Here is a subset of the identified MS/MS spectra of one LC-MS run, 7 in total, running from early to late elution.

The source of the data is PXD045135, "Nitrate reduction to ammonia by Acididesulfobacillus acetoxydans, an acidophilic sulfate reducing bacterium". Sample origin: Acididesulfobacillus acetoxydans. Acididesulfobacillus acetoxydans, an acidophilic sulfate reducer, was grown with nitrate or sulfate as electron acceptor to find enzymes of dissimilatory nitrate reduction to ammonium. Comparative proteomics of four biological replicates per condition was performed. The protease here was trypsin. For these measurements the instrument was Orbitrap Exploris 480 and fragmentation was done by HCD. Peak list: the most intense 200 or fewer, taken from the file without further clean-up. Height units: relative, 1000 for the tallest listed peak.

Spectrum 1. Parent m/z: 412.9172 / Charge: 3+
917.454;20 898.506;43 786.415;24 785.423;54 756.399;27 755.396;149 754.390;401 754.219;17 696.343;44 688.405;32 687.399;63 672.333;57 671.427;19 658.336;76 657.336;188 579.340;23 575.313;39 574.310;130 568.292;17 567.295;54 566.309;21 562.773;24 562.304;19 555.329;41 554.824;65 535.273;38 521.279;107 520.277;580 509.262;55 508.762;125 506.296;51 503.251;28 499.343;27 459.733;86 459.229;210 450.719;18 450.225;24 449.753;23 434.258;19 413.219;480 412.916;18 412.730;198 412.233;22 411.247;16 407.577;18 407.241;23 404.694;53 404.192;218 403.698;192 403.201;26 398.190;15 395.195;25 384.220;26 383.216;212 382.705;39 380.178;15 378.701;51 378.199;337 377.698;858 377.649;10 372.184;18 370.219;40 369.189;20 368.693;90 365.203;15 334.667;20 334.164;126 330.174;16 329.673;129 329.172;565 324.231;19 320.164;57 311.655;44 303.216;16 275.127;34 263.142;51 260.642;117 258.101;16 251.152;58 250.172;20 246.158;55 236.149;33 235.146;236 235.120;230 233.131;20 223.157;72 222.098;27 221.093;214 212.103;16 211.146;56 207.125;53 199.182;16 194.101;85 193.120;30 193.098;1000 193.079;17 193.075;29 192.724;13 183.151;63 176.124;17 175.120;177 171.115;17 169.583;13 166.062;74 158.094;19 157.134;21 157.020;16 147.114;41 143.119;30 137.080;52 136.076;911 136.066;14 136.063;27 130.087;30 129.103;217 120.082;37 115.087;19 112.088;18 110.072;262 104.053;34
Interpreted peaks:
147.114	y1
535.273	y5
672.333	y6
785.423	y7
898.506	y8
449.753	y8^2
506.296	y9^2
554.824	y10^2
370.219	y10^3
129.103	y1-18
130.087	y1-17
407.241	p-17^3
412.916	p^3
110.072	Imm-H
407.577	p-17^3 isotope
555.329	y10^2 isotope
Putative peptide: KPLILHESTAK [probable]
Calculated mass: 1235.7238 Da
Bonds covered: 7 of 10
Organism: Acididesulfobacillus acetoxydans
Observed mass: 1235.730 Da
Order not fixed by the main ion series: E7-A10
Likely also present: GYVYPHHHAR/3 at m/z 412.87, with y1 175.120, b2 221.093, y2 246.158, b3 320.164, y3 383.216, y4 520.277, y5 657.336, y6 754.390, y7 917.454

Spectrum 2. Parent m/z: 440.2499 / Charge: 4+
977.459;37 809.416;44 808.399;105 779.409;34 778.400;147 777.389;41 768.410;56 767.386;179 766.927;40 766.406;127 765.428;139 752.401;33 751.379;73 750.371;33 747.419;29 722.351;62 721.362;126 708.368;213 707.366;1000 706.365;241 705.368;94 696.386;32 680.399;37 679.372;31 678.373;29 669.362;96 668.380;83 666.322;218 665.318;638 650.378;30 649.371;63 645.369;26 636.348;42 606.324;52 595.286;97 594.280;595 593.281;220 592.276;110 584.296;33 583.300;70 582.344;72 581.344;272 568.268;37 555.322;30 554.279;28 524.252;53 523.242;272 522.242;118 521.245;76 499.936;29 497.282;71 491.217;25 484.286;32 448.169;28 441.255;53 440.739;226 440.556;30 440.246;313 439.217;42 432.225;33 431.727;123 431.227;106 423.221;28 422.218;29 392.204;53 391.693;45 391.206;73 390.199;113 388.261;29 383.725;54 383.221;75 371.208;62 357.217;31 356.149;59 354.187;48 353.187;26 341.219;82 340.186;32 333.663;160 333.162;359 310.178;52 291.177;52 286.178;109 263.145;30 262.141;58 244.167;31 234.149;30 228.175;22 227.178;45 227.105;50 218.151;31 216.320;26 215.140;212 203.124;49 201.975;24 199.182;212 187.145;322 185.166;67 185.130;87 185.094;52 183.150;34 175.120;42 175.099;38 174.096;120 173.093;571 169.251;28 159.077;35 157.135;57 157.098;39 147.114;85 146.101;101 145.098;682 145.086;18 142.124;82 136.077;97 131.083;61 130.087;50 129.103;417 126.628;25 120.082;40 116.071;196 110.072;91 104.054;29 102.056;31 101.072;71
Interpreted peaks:
147.114	y1
234.149	y2
371.208	y3
484.286	y4
581.344	y5
291.177	y5^2
668.380	y6
765.428	y7
383.221	y7^2
645.369	y12^2
766.406	y14^2
227.178	b2
341.219	b3
497.282	b9^2
129.103	y1-18
130.087	y1-17
747.419	y7-18
636.348	y12-18^2
199.182	a2
101.072	Imm-Q
110.072	Imm-H
383.725	y7^2 isotope
582.344	y5 isotope
Putative peptide: LLNQRPSPSPSPLHSK [probable]
Calculated mass: 1756.9584 Da
Bonds covered: 10 of 15
Organism: Acididesulfobacillus acetoxydans
Observed mass: 1756.970 Da
Order not fixed by the main ion series: R5-S9
Likely also present: TALAMGADK/2 at m/z 439.23, with b2 173.093, y2 262.141, b3 286.178, b4 357.217, y4 390.199, y5 521.245, y7 705.368

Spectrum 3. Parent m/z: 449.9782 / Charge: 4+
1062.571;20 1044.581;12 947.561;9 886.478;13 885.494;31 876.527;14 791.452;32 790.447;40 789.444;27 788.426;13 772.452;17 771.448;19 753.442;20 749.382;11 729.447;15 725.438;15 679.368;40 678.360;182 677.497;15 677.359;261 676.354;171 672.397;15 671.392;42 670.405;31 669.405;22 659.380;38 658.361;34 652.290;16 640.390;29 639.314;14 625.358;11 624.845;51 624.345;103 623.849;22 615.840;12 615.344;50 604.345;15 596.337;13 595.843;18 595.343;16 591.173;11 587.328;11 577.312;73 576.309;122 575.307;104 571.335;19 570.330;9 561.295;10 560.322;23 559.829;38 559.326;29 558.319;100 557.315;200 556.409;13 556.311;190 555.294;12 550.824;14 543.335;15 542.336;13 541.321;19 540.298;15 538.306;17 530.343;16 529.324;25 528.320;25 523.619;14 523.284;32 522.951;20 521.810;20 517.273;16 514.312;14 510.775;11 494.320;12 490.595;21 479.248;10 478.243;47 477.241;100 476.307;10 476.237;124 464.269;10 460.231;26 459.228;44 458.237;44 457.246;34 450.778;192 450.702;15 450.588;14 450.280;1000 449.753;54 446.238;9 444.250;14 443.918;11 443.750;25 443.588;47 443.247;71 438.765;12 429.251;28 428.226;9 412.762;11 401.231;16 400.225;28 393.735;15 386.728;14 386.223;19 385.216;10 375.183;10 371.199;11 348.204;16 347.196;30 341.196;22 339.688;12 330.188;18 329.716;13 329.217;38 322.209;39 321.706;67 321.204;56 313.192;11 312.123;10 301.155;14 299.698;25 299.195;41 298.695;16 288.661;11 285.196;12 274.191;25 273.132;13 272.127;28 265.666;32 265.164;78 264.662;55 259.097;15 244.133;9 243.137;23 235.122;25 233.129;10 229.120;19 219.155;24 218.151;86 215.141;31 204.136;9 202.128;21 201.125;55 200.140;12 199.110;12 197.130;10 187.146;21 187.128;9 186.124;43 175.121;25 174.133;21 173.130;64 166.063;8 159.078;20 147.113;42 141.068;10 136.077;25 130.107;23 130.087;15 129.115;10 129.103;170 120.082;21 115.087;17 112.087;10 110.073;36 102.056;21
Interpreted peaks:
147.113	y1
530.343	y4
659.380	y5
788.426	y6
885.494	y7
443.247	y7^2
159.078	b2
652.290	b6
375.183	b7^2
129.103	y1-18
130.087	y1-17
400.225	y3-17
141.068	b2-18
102.056	Imm-E
112.087	Imm-R-17
129.115	Imm-R
136.077	Imm-Y
130.107	y1-18 isotope
401.231	y3-17 isotope
443.750	y7^2 isotope
444.250	y7^2 2nd isotope
Putative peptide: TGDKYSPYPEEINRK [probable]
Calculated mass: 1795.8741 Da
Bonds covered: 8 of 14
Organism: Acididesulfobacillus acetoxydans
Observed mass: 1795.884 Da
Order not fixed by the main ion series: T1-G2, D3-S6, I12-R14

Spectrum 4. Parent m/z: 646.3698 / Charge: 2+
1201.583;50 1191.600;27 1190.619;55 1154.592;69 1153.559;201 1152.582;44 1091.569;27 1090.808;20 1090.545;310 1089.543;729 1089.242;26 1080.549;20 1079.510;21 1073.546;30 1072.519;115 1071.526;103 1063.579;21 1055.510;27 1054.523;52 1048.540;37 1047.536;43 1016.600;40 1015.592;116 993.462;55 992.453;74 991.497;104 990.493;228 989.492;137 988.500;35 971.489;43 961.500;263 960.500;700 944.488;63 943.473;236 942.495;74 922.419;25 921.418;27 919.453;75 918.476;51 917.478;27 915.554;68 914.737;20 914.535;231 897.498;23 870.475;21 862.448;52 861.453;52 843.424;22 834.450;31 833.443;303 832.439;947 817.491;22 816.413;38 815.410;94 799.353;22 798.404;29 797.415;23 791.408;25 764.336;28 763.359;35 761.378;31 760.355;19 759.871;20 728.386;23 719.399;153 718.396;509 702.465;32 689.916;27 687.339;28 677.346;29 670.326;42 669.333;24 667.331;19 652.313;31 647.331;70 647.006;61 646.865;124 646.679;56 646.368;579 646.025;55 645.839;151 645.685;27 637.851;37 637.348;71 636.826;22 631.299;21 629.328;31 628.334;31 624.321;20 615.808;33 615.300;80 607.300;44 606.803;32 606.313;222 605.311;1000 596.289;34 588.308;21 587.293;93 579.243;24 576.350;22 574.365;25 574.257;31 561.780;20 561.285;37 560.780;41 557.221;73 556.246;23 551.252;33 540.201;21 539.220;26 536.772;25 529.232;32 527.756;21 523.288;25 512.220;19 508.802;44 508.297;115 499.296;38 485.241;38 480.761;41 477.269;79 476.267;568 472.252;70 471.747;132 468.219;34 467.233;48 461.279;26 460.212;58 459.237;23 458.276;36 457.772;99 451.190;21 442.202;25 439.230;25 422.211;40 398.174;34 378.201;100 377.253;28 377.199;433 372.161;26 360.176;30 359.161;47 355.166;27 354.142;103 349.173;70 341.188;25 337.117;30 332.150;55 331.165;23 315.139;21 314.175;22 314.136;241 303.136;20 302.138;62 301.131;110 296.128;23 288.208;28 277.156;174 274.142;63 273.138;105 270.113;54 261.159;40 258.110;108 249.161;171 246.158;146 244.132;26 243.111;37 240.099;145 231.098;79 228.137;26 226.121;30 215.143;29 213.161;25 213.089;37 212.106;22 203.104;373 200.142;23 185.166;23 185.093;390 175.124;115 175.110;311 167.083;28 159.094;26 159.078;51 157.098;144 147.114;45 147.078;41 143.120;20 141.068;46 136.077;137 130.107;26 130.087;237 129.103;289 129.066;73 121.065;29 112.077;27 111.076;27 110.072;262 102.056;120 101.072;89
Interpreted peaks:
147.114	y1
261.159	y2
461.279	y4
574.365	y5
702.465	y6
817.491	y7
914.535	y8
457.772	y8^2
1015.592	y9
508.297	y9^2
277.156	b2
718.396	b6
129.103	y1-18
130.087	y1-17
244.132	y2-17
897.498	y8-17
499.296	y9-18^2
249.161	a2
646.368	p^2
136.077	Imm-Y
130.107	y1-18 isotope
458.276	y8^2 isotope
508.802	y9^2 isotope
646.865	p^2 isotope
719.399	b6 isotope
1016.600	y9 isotope
Putative peptide: YLTPDKISINK [probable]
Calculated mass: 1290.7184 Da
Bonds covered: 8 of 10
Organism: Acididesulfobacillus acetoxydans
Observed mass: 1290.725 Da
Order not fixed by the main ion series: Y1-L2, S8-I9
Likely also present: TTEQNLEVMAR/2 at m/z 646.32, with b2 203.104, y2 246.158, b3 332.150, y3 377.199, y4 476.267, y5 605.311, b6 687.339, y7 832.439, y8 960.500, y9 1089.543

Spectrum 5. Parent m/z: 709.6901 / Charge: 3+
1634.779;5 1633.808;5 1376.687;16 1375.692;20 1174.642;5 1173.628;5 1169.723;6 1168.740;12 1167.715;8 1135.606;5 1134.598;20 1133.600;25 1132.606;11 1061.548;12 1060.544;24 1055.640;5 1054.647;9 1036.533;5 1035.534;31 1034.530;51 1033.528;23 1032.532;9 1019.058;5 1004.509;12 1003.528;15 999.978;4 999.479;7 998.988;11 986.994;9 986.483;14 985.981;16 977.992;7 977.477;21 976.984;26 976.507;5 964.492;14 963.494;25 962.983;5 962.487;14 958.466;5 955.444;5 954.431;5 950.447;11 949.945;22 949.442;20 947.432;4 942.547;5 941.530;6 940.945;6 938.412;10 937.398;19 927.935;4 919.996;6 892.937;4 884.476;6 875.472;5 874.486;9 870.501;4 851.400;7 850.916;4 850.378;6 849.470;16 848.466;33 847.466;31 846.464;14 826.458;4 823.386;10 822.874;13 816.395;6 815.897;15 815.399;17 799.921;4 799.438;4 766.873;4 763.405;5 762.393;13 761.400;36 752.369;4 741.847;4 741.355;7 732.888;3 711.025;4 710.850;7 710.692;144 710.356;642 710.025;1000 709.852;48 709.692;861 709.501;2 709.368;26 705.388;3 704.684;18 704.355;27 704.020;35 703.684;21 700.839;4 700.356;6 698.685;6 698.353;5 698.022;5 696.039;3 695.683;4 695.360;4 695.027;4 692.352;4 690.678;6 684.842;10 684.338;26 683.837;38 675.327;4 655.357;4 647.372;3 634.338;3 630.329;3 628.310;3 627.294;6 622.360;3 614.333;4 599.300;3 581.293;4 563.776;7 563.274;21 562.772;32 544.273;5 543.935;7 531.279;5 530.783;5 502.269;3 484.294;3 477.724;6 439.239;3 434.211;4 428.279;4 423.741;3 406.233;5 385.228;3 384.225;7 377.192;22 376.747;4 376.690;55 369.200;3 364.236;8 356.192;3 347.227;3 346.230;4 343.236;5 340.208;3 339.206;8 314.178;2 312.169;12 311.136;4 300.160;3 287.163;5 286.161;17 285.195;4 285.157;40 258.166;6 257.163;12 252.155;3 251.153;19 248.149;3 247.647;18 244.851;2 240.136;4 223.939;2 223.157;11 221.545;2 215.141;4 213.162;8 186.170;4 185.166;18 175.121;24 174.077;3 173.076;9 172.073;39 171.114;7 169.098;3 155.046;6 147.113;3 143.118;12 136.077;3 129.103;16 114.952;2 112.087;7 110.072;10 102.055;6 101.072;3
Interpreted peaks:
175.121	y1
247.647	y3^2
312.169	y4^2
752.369	y5
376.690	y5^2
434.211	y6^2
954.431	y7
477.724	y7^2
562.772	y9^2
627.294	y10^2
683.837	y11^2
741.355	y12^2
822.874	y13^2
213.162	b2
761.400	b6
874.486	b7
1003.528	b8
502.269	b8^2
1060.544	b9
530.783	b9^2
1173.628	b10
1375.692	b12
1633.808	b14
976.984	b16^2
850.378	y6-17
937.398	y7-17
675.327	y11-17^2
949.442	y15-17^2
998.988	y16-17^2
185.166	a2
703.684	p-18^3
704.020	p-17^3
709.692	p^3
143.118	internal GI-28
171.114	internal GI
300.160	internal IEG
102.055	Imm-E
112.087	Imm-R-17
136.077	Imm-Y
186.170	a2 isotope
248.149	y3^2 isotope
377.192	y5^2 isotope
563.274	y9^2 isotope
563.776	y9^2 2nd isotope
684.338	y11^2 isotope
684.842	y11^2 2nd isotope
704.355	p-17^3 isotope
704.684	p-17^3 2nd isotope
710.025	p^3 isotope
710.356	p^3 2nd isotope
710.692	p^3 3rd isotope
949.945	y15-17^2 isotope
950.447	y15-17^2 2nd isotope
977.477	b16^2 isotope
1061.548	b9 isotope
1376.687	b12 isotope
Putative peptide: IVNRYDIEGISDEEYRR [secure]
Calculated mass: 2126.0392 Da
Bonds covered: 13 of 16
Organism: Acididesulfobacillus acetoxydans
Observed mass: 2126.048 Da
Order not fixed by the main ion series: I1-V2, N3-R4, Y15-R16
Likely also present: GNIVADPETLATSK/2 at m/z 708.38, with y1 147.113, b2 172.073, b3 285.157, b4 384.225, y4 406.233, y8 846.464, y10 1032.532

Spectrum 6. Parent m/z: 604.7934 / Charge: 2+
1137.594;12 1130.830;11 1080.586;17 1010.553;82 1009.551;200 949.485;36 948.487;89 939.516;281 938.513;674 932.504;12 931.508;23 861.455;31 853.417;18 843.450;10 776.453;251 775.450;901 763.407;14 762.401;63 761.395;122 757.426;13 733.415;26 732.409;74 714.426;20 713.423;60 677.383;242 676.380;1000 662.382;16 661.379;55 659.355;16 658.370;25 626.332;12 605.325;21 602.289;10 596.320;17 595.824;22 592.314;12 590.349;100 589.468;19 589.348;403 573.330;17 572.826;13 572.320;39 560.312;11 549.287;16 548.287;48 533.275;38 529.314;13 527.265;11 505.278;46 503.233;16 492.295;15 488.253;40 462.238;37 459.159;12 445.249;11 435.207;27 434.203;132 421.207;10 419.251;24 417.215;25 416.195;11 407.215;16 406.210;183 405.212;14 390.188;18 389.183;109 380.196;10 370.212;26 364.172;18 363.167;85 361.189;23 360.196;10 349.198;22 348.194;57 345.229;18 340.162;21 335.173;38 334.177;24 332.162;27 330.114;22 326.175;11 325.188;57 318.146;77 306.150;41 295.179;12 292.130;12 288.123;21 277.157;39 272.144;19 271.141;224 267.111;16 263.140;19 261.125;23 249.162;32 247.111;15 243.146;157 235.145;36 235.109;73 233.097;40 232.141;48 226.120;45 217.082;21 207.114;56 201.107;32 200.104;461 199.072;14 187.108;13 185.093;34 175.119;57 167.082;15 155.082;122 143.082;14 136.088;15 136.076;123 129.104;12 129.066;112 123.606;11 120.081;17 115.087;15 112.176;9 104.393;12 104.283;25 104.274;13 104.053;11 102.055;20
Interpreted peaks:
175.119	y1
419.251	y3
548.287	y4
661.379	y5
732.409	y6
861.455	y7
948.487	y8
843.450	y7-18
330.114	b3-18
459.159	b4-18
102.055	a1
233.097	a2
104.053	Imm-M
549.287	y4 isotope
662.382	y5 isotope
733.415	y6 isotope
949.485	y8 isotope
Putative peptide: EMSEALEIMR [probable]
Calculated mass: 1207.5577 Da
Bonds covered: 7 of 9
Organism: Acididesulfobacillus acetoxydans
Observed mass: 1207.572 Da
Order not fixed by the main ion series: E1-M2, I8-M9
Likely also present: AGAAYVSPFLGR/2 at m/z 604.83, with b2 129.066, b3 200.104, y2 232.141, b4 271.141, y3 345.229, b5 434.203, y4 492.295, b6 533.275, y5 589.348, y6 676.380, y7 775.450, y8 938.513, y9 1009.551, y10 1080.586

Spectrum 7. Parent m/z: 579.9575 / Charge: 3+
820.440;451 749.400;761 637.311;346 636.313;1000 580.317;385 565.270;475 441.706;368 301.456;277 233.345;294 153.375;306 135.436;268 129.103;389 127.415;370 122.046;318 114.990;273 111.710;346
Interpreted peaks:
565.270	y4
636.313	y5
749.400	y6
820.440	y7
637.311	y5 isotope
Putative peptide: ISWEEATTAIAENFR [probable]
Calculated mass: 1736.8370 Da
Bonds covered: 4 of 14
Organism: Acididesulfobacillus acetoxydans
Observed mass: 1736.851 Da
Order not fixed by the main ion series: I1-T8, E12-R15